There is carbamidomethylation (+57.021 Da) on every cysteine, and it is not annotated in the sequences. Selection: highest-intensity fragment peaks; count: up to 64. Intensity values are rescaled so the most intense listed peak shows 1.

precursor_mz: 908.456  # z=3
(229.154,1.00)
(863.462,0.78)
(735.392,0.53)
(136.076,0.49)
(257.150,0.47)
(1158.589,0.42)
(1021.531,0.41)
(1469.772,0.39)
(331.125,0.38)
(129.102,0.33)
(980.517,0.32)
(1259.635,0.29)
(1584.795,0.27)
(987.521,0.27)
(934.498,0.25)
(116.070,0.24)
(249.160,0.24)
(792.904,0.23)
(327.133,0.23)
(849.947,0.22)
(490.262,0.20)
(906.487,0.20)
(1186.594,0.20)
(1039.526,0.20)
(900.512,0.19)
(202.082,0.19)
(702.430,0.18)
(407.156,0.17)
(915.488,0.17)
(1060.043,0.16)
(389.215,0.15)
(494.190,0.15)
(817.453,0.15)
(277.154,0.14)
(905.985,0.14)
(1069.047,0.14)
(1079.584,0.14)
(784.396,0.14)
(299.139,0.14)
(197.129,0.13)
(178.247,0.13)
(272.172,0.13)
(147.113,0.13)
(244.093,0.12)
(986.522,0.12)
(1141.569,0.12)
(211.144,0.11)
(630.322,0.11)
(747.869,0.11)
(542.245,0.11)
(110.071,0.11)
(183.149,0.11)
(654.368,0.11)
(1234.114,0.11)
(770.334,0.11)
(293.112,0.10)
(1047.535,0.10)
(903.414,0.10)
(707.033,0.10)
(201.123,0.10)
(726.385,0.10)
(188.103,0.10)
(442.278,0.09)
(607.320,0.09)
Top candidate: IE[Methyl]SNEYYLIDPLTHSAPYLTNGAK
Estimated confidence: highly likely, 85%
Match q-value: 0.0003; Neutral mass: 2722.346 Da; Stretches of unproven order: I1-E2, S3-E5, P11-L12, P17-L19, N21-A23
Peak identities: 110.071 [H immonium] | 129.102 [y1-H2O] | 136.076 [Y immonium] | 147.113 [y1] | 183.149 [internal PL-CO] | 201.123 [y2-NH3] | 202.082 [internal SN] | 211.144 [internal PL] | 229.154 [a2] | 244.093 [internal NE] | 249.160 [internal YL-CO] | 257.150 [b2] | 277.154 [internal YL] | 293.112 [internal EY] | 299.139 [internal YY-CO] | 327.133 [internal YY] | 331.125 [internal SNE] | 389.215 [y4] | 407.156 [internal NEY] | 490.262 [y5] | 494.190 [internal SNEY] | 607.320 [internal PLTHSA] | 630.322 [y12++] | 726.385 [y14-H2O++] | 735.392 [y14++] | 784.396 [y15-NH3++] | 792.904 [y15++] | 863.462 [y8] | 905.985 [y17++] | 906.487 [y17++ isotope] | 934.498 [y9] | 987.521 [y18++] | 1021.531 [y10] | 1060.043 [y19-H2O++] | 1069.047 [y19++] | 1141.569 [y11-NH3] | 1158.589 [y11] | 1234.114 [y22++] | 1259.635 [y12] | 1469.772 [y14] | 1584.795 [y15]

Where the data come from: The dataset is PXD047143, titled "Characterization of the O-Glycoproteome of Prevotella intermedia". Sampled organism(s): Prevotella intermedia ATCC 25611 = DSM 20706. Recorded for this sample: strain: ATCC 25611. Protease for the digest: trypsin. The mass spectrometer used for acquisition was Orbitrap Fusion Lumos.